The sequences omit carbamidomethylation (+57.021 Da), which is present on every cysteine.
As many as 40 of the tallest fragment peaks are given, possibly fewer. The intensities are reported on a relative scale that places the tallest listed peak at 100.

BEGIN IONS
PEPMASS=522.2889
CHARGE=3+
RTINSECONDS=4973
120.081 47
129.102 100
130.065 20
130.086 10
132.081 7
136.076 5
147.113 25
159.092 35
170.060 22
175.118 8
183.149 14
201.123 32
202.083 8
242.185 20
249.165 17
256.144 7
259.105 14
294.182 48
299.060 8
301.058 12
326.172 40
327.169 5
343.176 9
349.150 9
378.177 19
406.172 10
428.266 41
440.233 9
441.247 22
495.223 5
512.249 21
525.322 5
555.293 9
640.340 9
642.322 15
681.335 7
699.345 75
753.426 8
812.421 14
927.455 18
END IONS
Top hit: LKWPLDLGSNFFK
Estimated probability: 99%
Other contenders: none
Calculated monoisotopic mass: 1563.8449 Da
Error: -0.1 ppm
Matched intensity: 74%
Bond coverage: 11 of 12
Stretches of unproven order: L1-K2
Annotated peaks: 120.081 is immonium F, 129.102 is y1-H2O, 130.086 is y1-NH3, 147.113 is y1, 159.092 is immonium W, 202.083 is internal SN, 242.185 is b2, 259.105 is internal GSN, 294.182 is y2, 326.172 is internal PLD, 349.150 is internal SNF, 406.172 is internal GSNF, 428.266 is b3, 441.247 is y3, 512.249 is internal WPLD, 525.322 is b4, 555.293 is y4, 642.322 is y5, 681.335 is y6-H2O, 699.345 is y6, 753.426 is b6, 812.421 is y7, 927.455 is y8

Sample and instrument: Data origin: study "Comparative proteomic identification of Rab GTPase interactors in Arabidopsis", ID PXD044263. Sampled organism(s): Arabidopsis thaliana. Sample details: strain: Col-0; material: roots; treatment: naphthyl acetic acid; dose: 5 µM; time: 3 days after treatment (17 days growth); medium: 0.3x Murashige and Skoog, 1% sucrose, liquid; extract: anti-GFP co-immunoprecipitation of crosslinked microsomes. Protease: trypsin. Spectra from Q Exactive.